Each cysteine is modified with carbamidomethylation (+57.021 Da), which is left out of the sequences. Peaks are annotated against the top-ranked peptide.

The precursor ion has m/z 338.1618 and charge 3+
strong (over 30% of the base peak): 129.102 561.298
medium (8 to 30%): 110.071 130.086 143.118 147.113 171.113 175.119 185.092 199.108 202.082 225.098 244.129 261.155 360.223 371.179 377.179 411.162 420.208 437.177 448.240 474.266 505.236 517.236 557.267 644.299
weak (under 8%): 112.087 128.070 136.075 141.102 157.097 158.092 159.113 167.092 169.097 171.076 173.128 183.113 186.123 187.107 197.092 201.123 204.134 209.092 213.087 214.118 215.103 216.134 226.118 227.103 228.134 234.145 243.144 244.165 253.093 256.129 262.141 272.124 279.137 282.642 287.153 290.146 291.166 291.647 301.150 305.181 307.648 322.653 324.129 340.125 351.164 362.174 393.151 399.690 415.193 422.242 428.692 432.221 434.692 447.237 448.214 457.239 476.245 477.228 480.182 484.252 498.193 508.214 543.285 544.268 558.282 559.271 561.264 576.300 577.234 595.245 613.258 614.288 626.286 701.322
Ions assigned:
147.113  y1
234.145  y2
305.181  y3
420.208  y4
557.267  y5
279.137  y5^2
644.299  y6
322.653  y6^2
371.179  y7^2
272.124  b2
129.102  y1-18
130.086  y1-17
216.134  y2-18
626.286  y6-18
362.174  y7-18^2
351.164  b3-18
244.129  a2
324.129  int. HDA
340.125  int. SHD
411.162  int. SHDA
437.177  int. PSHD
508.214  int. PSHDA
595.245  int. PSHDAS
110.071  immonium H
Best hit: (+43.01)-VEPSHDASK - 0.99
Mods: carbamylation on the N-terminus
Molecular formula: C41H65N13O17
Calculated monoisotopic mass: 1011.4621 Da
Precursor mass error: +1.4 ppm
Intensity explained: 39%
From protein: Filamin-A (FLNA, P21333)
Position in protein: 866-874
Organism: Homo sapiens
Measured neutral mass: 1011.464 Da
Order not shown by the fragments: V1-E2

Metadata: The biological material was derived from Homo sapiens. The sample: clinical group: histologically normal; time: adult; material: urinary bladder; extract: SDS-PAGE gel protein fractionation; method: gel fractionation, LTQ Orbitrap Elite; fraction: 13. Protease for the digest: trypsin. Fragment ions were generated by HCD.